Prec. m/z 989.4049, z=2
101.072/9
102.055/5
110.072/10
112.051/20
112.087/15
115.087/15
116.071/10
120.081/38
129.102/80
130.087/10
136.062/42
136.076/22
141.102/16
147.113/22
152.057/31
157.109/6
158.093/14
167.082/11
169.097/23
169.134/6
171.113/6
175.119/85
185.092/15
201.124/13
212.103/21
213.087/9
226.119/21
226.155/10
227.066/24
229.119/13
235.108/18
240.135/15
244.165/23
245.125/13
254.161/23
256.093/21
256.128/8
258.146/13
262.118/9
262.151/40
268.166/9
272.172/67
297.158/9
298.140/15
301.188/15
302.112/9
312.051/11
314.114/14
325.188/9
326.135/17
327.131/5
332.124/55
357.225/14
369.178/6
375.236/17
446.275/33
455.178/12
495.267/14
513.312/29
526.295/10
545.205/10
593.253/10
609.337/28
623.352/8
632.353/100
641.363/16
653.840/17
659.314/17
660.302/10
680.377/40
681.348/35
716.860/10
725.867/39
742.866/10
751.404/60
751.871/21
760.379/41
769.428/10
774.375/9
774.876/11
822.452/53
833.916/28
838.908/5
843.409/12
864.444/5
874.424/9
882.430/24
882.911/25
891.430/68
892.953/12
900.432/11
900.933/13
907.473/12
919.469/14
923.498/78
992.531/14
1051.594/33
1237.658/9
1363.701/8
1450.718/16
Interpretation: DFS[+79.9663]SGS[+79.9663]GEKTAAAYAISR
Probability correct: 0.85
Other possibilities: DFS[+79.9663]S[+79.9663]GSGEKTAAAYAISR, probability 0.10
Intensity explained: 38%; Neutral mass: 1976.795 Da; Residues the ladder does not order: D1-S6, G7-E8
Peak labels for the first candidate:
102.055: immonium E
112.087: immonium R-NH3
120.081: immonium F
136.076: immonium Y
157.109: y1-H2O
158.093: y1-NH3
175.119: y1
235.108: a2
245.125: y2-NH3
262.151: y2
301.188: int. KTA
332.124: b3-H3PO4
357.225: y3-H2O
375.236: y3
446.275: y4
526.295: y10 2+
609.337: y5
653.840: y13-H3PO4 2+
680.377: y6
725.867: y15-H3PO4 2+
751.404: y7
822.452: y8
882.911: y17-H3PO4 2+
923.498: y9
1051.594: y10
1237.658: y12
1363.701: y14-H3PO4
1450.718: y15-H3PO4

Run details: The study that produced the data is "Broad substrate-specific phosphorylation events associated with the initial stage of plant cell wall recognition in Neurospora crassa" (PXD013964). The sample analysed here came from Neurospora crassa. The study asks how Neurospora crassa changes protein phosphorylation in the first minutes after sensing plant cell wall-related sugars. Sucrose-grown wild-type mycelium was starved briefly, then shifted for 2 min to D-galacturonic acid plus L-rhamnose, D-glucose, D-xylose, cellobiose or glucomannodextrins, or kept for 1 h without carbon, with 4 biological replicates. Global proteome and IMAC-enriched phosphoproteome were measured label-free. Recorded for this sample: strain: FGSC 2489; genotype: wild type; medium: Vogel's salts, pre-grown on 2% sucrose; treatment: D-glucose; dose: 2 mM; time: 2 minute; extract: IMAC phosphopeptide enrichment. These spectra were measured on Q Exactive.